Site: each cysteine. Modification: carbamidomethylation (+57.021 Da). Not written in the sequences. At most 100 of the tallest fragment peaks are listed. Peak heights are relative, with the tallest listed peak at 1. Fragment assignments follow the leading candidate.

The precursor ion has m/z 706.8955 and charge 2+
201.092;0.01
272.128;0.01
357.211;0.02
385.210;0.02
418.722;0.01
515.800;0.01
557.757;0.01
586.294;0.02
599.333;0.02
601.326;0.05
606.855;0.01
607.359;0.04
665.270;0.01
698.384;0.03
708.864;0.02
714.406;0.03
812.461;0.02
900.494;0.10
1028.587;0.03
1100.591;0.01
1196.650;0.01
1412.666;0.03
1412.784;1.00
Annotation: 601.33 = y6 | 714.41 = y7 +I | 900.49 = y8 +W | 1028.59 = y9 +K | 606.86 = y11++ +AI | 272.13 = b3 +AEA | 385.21 = b4 +I | 812.46 = b7 +KWI | 357.21 = a4 | 698.38 = parent-NH3++ | 1412.78 = parent
Candidate sequences: {"AEAIKWITANPAK": 0.99}
Theoretical neutral mass: 1411.7823 Da; Precursor error: -4.2 ppm; Explained intensity: 87%; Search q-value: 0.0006; Protein match: Imidazolonepropionase related amidohydrolase (CCNA_02050, A0A0H3C824); Position in protein: 409-421; Protein's organism: Caulobacter vibrioides; Precursor neutral mass: 1411.776 Da

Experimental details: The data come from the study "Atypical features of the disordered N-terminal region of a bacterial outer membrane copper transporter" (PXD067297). The sample was prepared from Caulobacter vibrioides NA1000. Sample details: strain: NA1000; medium: PYE. Proteolytic enzyme: trypsin. Source instrument: timsTOF Pro.